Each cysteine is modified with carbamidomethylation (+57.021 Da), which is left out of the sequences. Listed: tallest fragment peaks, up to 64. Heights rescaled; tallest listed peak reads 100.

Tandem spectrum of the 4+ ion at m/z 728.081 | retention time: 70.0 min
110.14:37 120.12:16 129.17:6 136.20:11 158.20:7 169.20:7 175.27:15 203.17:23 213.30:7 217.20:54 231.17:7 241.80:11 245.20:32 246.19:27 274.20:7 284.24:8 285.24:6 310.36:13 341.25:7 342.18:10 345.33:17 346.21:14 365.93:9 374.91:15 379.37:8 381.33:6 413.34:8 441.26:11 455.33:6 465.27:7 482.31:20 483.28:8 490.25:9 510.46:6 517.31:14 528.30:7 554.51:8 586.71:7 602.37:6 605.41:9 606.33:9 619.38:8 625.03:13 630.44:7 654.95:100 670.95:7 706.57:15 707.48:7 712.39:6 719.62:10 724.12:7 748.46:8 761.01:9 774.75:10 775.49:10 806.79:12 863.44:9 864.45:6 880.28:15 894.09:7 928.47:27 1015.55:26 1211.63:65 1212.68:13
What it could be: {"MVDFHGWM[+15.9949]MPLHYGSQLDEHHAVR": "60%", "MVDFHGWMM[+15.9949]PLHYGSQLDEHHAVR": "40%"}
Assigned peaks under the best match:
110.14: immonium H
120.12: immonium F
136.20: immonium Y
158.20: y1-NH3
175.27: y1
203.17: a2
213.30: b2-H2O
231.17: b2
241.80: y4++
274.20: y2
310.36: y5++
345.33: y3
374.91: y6++
482.31: y4
483.28: y4 M+1
517.31: y13+++
619.38: y5
630.44: b5
706.57: y12++
748.46: y6
761.01: y19+++
774.75: y13++
806.79: y20+++
863.44: y7
864.45: y7 M+1
880.28: y15++
894.09: y22+++

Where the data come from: The sample analysed here came from Salmonella phage SPN3US. The study asks whether mass spectrometry can characterise the proteome of the giant Salmonella phage SPN3US during liquid infection of Salmonella Typhimurium. Cultures were infected with phage or mock-infected with buffer and sampled at several time points after infection. Whole-cell proteins were separated by SDS-PAGE and each lane was cut into slices for LC-MS/MS. The sample: material: cells; medium: M9CA medium with glucose. Protease used: trypsin. Source instrument: Orbitrap Fusion Lumos. Fragments were measured at unit resolution, so match them within 0.5 m/z.